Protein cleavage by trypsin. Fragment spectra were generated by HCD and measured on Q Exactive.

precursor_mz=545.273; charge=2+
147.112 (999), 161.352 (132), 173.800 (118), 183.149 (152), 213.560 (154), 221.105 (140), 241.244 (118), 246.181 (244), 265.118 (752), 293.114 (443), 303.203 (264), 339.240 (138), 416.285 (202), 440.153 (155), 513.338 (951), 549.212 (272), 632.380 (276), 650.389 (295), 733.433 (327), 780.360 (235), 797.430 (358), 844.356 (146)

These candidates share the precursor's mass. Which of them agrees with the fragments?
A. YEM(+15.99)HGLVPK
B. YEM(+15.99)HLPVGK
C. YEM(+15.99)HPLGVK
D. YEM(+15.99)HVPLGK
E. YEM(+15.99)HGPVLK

Choose C, YEM(+15.99)HPLGVK.

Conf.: 0.99
Ion assignments:
* 147.112 = y1
* 513.338 = y5
* 265.118 = a2
* 293.114 = b2
* 797.430 = y7
* 733.433 = y7-CH4SO
* 650.389 = y6
* 303.203 = y3
* 246.181 = y2
* 780.360 = b7-CH4SO
* 416.285 = y4
* 440.153 = b3
* 844.356 = b7